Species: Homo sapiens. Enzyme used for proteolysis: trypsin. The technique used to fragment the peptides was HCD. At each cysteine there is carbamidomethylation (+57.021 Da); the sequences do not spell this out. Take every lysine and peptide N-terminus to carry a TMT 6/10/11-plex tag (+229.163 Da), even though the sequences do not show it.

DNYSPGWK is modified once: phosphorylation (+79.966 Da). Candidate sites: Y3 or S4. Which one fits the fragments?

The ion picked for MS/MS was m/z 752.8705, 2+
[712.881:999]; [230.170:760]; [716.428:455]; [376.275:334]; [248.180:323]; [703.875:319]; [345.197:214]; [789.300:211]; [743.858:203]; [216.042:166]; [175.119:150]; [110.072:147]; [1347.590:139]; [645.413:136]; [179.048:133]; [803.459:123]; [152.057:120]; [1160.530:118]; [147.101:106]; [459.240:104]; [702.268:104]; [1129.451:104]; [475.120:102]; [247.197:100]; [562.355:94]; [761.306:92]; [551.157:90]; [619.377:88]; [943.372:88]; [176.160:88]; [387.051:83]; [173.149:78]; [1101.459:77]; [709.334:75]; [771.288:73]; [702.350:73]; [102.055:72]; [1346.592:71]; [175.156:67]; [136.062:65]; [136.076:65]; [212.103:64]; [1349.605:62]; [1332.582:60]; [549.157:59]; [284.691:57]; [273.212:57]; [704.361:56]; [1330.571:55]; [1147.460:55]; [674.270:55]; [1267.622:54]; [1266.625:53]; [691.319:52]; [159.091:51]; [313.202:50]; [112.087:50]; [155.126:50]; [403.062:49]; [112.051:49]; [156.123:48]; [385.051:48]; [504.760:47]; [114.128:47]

The signal assigned to b3 at 702.268 and y5 at 803.459 is compatible with Y3 and not with S4. It sits on Y3: DNY(+79.97)SPGWK.

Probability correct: 0.99
Explained peaks: 136.076 Imm-Y, 159.091 Imm-W, 216.042 Imm-Y(ph), 230.170 cleaved tag, 345.197 b1, 376.275 y1, 459.240 b2, 562.355 y2, 619.377 y3, 674.270 a3, 702.268 b3, 703.875 p-H3PO4++, 716.428 y4, 743.858 p-H2O++, 761.306 a4, 771.288 b4-H2O, 789.300 b4, 803.459 y5, 943.372 b6, 1101.459 a7, 1129.451 b7, 1160.530 y7